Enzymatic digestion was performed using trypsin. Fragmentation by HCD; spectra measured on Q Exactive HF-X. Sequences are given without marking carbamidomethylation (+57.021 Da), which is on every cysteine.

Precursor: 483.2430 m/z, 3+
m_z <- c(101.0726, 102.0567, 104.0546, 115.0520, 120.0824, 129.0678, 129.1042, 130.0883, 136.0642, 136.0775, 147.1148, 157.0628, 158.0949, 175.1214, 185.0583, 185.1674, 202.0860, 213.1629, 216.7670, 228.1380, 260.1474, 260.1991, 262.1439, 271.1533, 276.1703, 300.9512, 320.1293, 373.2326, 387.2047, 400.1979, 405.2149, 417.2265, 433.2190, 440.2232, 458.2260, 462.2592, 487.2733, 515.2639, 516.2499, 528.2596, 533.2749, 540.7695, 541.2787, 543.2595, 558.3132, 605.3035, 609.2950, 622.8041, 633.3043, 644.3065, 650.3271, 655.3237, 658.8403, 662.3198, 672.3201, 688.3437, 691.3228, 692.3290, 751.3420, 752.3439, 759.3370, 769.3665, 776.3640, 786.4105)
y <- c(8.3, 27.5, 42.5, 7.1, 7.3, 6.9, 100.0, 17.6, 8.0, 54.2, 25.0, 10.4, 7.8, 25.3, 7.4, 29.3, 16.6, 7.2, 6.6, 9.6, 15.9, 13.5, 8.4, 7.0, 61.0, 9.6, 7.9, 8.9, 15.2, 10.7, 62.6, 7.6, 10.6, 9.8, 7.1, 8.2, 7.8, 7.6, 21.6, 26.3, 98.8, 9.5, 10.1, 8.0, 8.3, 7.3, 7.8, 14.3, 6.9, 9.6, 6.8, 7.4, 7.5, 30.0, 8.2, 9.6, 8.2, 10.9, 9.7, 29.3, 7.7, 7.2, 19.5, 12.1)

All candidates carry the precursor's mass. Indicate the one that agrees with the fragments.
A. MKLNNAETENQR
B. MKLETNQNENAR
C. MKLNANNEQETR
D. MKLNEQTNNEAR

Option C: MKLNANNEQETR. The counts of b and y ions that match are 8 for A, 4 for B, 12 for C and 5 for D.

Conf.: secure
Assignments:
- 101.0726: Q immonium
- 102.0567: E immonium
- 104.0546: M immonium
- 158.0949: y(1)-NH3
- 175.1214: y(1)
- 228.1380: internal-LN
- 260.1474: b(2)
- 276.1703: y(2)
- 373.2326: b(3)
- 387.2047: y(3)-H2O
- 405.2149: y(3)
- 458.2260: b(8)^2
- 487.2733: b(4)
- 515.2639: y(4)-H2O
- 516.2499: y(4)-NH3
- 533.2749: y(4)
- 558.3132: b(5)
- 644.3065: y(5)-H2O
- 650.3271: y(11)-NH3^2
- 658.8403: y(11)^2
- 662.3198: y(5)
- 759.3370: y(6)-NH3
- 776.3640: y(6)
- 786.4105: b(7)